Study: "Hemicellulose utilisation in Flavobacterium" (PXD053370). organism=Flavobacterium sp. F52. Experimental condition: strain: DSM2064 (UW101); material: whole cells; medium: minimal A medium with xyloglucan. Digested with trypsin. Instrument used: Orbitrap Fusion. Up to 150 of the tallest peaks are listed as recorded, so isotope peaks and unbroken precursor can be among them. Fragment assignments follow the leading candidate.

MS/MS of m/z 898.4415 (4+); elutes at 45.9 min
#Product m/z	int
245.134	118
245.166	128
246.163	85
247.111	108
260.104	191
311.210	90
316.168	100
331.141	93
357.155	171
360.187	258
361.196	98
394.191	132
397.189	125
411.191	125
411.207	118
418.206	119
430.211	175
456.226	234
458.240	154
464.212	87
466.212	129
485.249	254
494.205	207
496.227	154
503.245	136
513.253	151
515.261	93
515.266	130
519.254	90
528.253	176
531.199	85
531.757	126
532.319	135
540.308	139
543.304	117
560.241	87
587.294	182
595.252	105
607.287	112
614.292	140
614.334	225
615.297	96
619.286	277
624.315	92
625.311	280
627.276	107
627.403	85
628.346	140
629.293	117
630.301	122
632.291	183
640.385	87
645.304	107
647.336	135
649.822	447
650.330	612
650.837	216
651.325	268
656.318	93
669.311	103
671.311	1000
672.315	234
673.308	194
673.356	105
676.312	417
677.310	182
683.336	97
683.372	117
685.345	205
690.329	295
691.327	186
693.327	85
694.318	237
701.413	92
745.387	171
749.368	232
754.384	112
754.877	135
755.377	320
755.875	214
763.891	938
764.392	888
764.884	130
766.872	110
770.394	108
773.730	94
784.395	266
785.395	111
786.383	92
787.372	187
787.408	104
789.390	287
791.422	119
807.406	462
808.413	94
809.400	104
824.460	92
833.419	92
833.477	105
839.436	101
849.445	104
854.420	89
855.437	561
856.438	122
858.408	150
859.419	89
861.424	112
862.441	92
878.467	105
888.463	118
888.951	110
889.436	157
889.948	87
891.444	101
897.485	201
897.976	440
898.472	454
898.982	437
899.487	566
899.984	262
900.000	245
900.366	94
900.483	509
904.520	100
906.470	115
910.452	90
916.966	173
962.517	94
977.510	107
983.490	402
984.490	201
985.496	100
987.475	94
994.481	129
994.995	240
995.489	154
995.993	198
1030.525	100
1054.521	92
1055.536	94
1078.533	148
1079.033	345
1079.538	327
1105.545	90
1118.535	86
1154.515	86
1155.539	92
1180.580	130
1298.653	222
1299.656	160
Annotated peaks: y3 485.249; y4 614.292; y5 671.311; y6 784.395; y7 855.437; y9 983.490; y10 1054.521; y12 1298.653; y12²⁺ 649.822; y13²⁺ 685.345; y14²⁺ 766.872; y18²⁺ 994.481; y20²⁺ 1078.533; b3 260.104; b4 331.141; b5 494.205; b6 595.252; b7 694.318; b8 807.406; b9 906.470; b10 977.510; y10-NH3²⁺ 519.254; b7-H2O 676.312; b8-H2O 789.390; b9-H2O 888.463; b11-H2O 1030.525; a5 466.212; int(PMQ) 357.155; int(PAPM) 397.189; int(PMQV) 456.226; int(PFAGAA) 515.261; int(PMQVY) 619.286; int(PAPMQV) 624.315; int(PMQVYA) 690.329; y4 iso1 615.297; y5 iso1 672.315; b7-H2O iso1 677.310; int(PMQVYA) iso1 691.327; y6 iso1 785.395; b8 iso1 808.413; y7 iso1 856.438; y9 iso1 984.490; y9 iso2 985.496; y20²⁺ iso1 1079.033; y20²⁺ iso2 1079.538; y12 iso1 1299.656
Suggested sequence: GAMAYTVIVAANASDPAPMQVYAPFAGAAIGEYFR (99%)
Modifications: none
Formula: C164H244N40O47S2
Mass error: -0.1 ppm
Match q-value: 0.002
Stretches of unproven order: G1-M3, A11-D15, P16-A17, P18-V21, P24-F25, G27-A28, Y33-R35